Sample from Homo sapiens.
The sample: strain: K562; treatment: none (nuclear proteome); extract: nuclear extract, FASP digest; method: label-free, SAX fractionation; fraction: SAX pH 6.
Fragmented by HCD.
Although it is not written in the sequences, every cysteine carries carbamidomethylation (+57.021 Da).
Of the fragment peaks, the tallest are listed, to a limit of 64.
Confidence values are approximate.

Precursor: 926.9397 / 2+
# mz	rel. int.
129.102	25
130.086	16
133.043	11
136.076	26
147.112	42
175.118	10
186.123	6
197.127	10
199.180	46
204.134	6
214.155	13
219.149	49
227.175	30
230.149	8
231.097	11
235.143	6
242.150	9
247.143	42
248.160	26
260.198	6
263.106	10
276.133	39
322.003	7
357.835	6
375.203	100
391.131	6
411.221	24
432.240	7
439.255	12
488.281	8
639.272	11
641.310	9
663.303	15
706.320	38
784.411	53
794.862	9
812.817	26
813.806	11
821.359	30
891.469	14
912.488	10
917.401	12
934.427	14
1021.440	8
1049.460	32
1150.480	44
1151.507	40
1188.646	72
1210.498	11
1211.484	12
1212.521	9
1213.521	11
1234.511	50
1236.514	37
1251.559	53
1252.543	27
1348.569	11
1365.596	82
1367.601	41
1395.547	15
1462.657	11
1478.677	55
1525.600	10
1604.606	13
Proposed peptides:
1. VFQLNTTDLDCNEGVK 99%
PTMs: only the fixed ones | Chemical formula: C78H125N21O29S | Monoisotopic mass: 1851.8673 Da | Precursor mass error: -1.3 ppm | Source protein: Large ribosomal subunit protein mL37 (MRPL37, Q9BZE1) | Protein positions: 356-371 | Species: Homo sapiens | Neutral mass: 1851.865 Da | Residues whose order the peaks leave open: V1-F2, C11-N12, E13-V15
Fragment ions:
m/z 147.112: y1
m/z 432.240: y4
m/z 706.320: y6
m/z 821.359: y7
m/z 934.427: y8
m/z 1049.460: y9
m/z 1251.559: y11
m/z 1365.596: y12
m/z 1478.677: y13
m/z 247.143: b2
m/z 375.203: b3
m/z 488.281: b4
m/z 129.102: y1-H2O
m/z 130.086: y1-NH3
m/z 917.401: y8-NH3
m/z 1234.511: y11-NH3
m/z 1348.569: y12-NH3
m/z 794.862: y14-H2O++
m/z 219.149: a2
m/z 214.155: internal QL-CO
m/z 242.150: internal QL
m/z 276.133: internal FQ
m/z 133.043: imm. C(cam)